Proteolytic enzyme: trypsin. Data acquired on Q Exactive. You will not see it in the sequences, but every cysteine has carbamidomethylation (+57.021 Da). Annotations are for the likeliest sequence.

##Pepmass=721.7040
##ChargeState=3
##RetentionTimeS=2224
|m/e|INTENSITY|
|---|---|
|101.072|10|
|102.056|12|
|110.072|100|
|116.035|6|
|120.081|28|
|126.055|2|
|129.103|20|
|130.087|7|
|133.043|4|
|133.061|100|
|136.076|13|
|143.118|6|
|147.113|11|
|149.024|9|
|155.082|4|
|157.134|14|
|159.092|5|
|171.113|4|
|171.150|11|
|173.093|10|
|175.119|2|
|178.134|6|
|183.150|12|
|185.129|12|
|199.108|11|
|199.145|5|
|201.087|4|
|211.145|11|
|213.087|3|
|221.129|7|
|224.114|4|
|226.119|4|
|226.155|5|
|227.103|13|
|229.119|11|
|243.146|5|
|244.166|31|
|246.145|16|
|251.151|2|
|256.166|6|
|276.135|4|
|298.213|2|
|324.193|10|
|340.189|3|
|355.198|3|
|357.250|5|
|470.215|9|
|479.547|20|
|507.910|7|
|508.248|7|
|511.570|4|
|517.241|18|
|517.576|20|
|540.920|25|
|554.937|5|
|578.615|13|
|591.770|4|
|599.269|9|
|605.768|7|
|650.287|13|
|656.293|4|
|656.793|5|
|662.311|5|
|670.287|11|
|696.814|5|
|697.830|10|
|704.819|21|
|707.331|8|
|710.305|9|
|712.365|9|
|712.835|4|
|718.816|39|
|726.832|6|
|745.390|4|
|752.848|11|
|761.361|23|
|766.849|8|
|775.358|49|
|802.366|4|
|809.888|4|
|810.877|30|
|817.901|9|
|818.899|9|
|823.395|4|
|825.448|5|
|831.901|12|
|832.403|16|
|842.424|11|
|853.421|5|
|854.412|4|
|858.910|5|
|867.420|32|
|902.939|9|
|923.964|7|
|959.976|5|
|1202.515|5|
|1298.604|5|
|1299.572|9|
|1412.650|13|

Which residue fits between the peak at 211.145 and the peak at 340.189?
The two peaks differ by 129.044; this matches glutamate (E), residue mass 129.043.

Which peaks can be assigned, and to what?
133.061 is y1, 246.145 is y2, 211.145 is b2, 340.189 is b3, 712.365 is b6, 825.448 is b7, 1298.604 is b11, 1412.650 is b12, 775.358 is b13^2, 831.901 is b14^2, 867.420 is b15^2, 923.964 is b16^2, 116.035 is y1-17, 229.119 is y2-17, 697.830 is b12-18^2, 766.849 is b13-17^2, 823.395 is b14-17^2, 858.910 is b15-17^2, 183.150 is a2, 256.166 is internal-ALA, 298.213 is internal-LAL, 102.056 is immonium E, 110.072 is immonium H, 133.043 is immonium C(cam), 832.403 is b14^2 iso1

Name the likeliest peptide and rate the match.
LPESERLPCSENHLALALN
Confidence: very strong, 99%
Other contenders: nothing close

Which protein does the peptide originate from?
Albumin (ALB, P35747), residues 463 to 481.